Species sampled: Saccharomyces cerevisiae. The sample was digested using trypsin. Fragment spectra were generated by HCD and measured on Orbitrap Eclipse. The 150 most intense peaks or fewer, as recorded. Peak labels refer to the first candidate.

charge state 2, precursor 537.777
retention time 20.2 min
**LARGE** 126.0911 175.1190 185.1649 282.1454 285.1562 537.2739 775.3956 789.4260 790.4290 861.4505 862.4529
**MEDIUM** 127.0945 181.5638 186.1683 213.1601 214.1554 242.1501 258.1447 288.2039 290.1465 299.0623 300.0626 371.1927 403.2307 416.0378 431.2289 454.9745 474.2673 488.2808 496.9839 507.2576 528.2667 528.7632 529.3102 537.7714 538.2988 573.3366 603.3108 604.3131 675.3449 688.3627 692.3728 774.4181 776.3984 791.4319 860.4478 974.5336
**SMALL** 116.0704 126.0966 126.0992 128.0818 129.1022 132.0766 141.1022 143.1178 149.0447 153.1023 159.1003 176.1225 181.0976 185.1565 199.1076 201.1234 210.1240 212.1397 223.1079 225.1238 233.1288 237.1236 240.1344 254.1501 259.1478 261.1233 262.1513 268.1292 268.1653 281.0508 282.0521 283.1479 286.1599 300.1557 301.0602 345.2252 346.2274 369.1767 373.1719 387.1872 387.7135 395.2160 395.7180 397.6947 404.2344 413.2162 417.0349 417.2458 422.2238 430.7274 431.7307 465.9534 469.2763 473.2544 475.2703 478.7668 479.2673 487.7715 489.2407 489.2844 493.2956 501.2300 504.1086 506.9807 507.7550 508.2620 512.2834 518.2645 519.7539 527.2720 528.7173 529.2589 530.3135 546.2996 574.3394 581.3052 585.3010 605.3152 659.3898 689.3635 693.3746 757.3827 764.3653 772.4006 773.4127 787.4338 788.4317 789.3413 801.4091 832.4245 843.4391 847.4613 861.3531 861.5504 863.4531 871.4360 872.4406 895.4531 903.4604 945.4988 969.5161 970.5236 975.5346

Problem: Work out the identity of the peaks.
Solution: y1 +R (175.1190); y2 +D (290.1465); y3 +L (403.2307); y4 +K[Acetyl] (573.3366); y5 +D (688.3627); y6 +S (775.3956); y7 +K[Acetyl] (945.4988); y7++ (473.2544); b2 +EK[Acetyl] (300.1557); b3 +S (387.1872); y6-H2O (757.3827); b2-H2O (282.1454); b3-H2O (369.1767); immonium K(ac)-NH3 (126.0911); immonium K(ac) (143.1178); immonium K(ac)-NH3 iso1 (127.0945); y1 iso1 (176.1225); b2-H2O iso1 (283.1479); y3 iso1 (404.2344); y4 iso1 (574.3394); y5 iso1 (689.3635); y6 iso1 (776.3984)

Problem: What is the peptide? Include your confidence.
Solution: EK[Acetyl]SDK[Acetyl]LDR - 0.90

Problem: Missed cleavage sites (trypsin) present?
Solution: There are none.

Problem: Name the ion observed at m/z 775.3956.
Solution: Peak at m/z 775.3956, assigned y6: the last 6 residues (SDKLDR), charge 1+.

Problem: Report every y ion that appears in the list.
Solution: y1, y2, y3, y4, y5, y6 and y7.